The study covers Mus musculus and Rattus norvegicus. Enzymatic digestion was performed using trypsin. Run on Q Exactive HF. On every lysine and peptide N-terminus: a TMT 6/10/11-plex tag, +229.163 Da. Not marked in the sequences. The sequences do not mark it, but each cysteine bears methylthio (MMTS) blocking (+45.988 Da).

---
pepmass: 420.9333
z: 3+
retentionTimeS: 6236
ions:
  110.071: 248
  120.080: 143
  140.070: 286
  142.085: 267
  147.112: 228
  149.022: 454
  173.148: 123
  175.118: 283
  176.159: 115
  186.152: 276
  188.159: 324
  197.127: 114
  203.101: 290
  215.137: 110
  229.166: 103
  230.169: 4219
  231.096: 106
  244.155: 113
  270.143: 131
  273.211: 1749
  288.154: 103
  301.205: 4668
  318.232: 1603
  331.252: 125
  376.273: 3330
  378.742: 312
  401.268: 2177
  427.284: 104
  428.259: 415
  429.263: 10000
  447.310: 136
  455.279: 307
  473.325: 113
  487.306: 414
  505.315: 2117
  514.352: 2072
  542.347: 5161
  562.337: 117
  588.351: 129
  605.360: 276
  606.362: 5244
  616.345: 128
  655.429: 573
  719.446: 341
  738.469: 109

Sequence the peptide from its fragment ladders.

The precursor at m/z 420.9333, charge 3+, has a neutral mass of 1259.778 Da.

y-ion ladder, read starting at the C-terminus, from H2O plus a proton (19.018):
y1 376.273: +357.255 = K(+229.16)
y2 505.315: +129.042 = E
y3 606.362: +101.047 = T
y4 719.446: +113.084 = L/I
MH+ - last y ion: 541.34 = an unresolved gap

b ladder, starting at 1.007 for a proton, read from the N-terminus:
b1 301.205: +300.198 = A with the terminal +229.16
b2 429.263: +128.058 = Q
b3 542.347: +113.084 = L/I
b4 655.429: +113.082 = L/I
Delta mass, final b ion to full peptide (MH+ minus water): 587.35 = an unresolved gap

Spectrum assigned to AQIITEK (calc. 1259.785 Da). The ladders do not distinguish L from I.

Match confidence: high, 99%
Annotation:
ion	m/z
y1	376.273
y2	505.315
y3	606.362
y4	719.446
b1	301.205
b2	429.263
b3	542.347
b4	655.429
y2-H2O	487.306
y2-H2O 2+	244.155
y3-H2O	588.351
b5-H2O	738.469
a1	273.211
a2	401.268
a3	514.352
int. IT-H2O	197.127
int. TE-CO	203.101
int. IT	215.137
int. TE	231.096
tag ion	230.169